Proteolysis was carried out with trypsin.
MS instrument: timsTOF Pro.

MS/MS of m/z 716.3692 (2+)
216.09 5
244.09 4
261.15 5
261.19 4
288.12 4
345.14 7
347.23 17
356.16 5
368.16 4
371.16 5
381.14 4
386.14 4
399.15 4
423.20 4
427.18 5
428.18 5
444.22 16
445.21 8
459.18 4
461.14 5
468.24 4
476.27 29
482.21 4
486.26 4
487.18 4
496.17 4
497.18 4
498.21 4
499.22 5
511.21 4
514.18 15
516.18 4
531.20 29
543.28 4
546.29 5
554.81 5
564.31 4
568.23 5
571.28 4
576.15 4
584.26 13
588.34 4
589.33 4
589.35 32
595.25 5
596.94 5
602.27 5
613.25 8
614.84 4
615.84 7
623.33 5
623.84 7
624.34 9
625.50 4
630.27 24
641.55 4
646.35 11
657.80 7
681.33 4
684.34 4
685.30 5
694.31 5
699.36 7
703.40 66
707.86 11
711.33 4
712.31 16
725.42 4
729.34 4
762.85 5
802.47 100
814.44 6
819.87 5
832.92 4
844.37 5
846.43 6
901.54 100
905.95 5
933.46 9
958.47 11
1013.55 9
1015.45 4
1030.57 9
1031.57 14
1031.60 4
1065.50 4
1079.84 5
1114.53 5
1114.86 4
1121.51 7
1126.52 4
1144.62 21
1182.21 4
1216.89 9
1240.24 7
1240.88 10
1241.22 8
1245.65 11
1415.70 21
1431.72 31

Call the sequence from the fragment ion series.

With a charge of 2+, the precursor at m/z 716.3692 amounts to 1430.724 Da as a neutral molecule.

y ladder as read from the C-terminus, with water plus a proton (19.018) as the base:
y? 347.23: +328.21 = a stretch that the mass alone does not identify
y? 476.27: +129.04 = E
y? 589.35: +113.08 = L/I
y? 703.40: +114.05 = N
y? 802.47: +99.07 = V
y? 901.54: +99.07 = V
y? 1030.57: +129.03 = E
y? 1144.62: +114.05 = N
y? 1245.65: +101.03 = T
MH+ - last y ion: 186.08 = a gap that may be W, or A + D, or E + G, or S + V (this step gives no order)

The b ions, taken from the N-terminus, build up from a proton (1.007):
b? 288.12: +287.11 = a gap that may be T + W (this step gives no order)
b? 531.20: +243.08 = a gap that may be D + Q, or E + N (this step gives no order)
b? 630.27: +99.07 = V
b? 729.34: +99.07 = V

From these steps alone: <186.08>TNEVVNLE<328.21>. Any L could be I.

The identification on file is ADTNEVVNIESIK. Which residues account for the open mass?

AD accounts for the 186.08 gap (calc. 186.064).
SIK accounts for the 328.21 gap (calc. 328.211).
The peptide's calculated mass is 1430.725 Da.

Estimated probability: 0.99
Annotation:
| m/z | ion |
|---|---|
| 347.23 | y3 |
| 476.27 | y4 |
| 589.35 | y5 |
| 703.40 | y6 |
| 802.47 | y7 |
| 901.54 | y8 |
| 1030.57 | y9 |
| 1144.62 | y10 |
| 1245.65 | y11 |
| 623.33 | y11++ |
| 288.12 | b3 |
| 531.20 | b5 |
| 630.27 | b6 |
| 729.34 | b7 |
| 1013.55 | y9-NH3 |
| 564.31 | y10-NH3++ |
| 614.84 | y11-NH3++ |
| 514.18 | b5-NH3 |
| 613.25 | b6-NH3 |
| 711.33 | b7-H2O |
| 712.31 | b7-NH3 |
| 602.27 | a6 |
| 707.86 | precursor-NH3++ |
| 1431.72 | precursor |
| 244.09 | internal-NE |
| 345.14 | internal-TNE |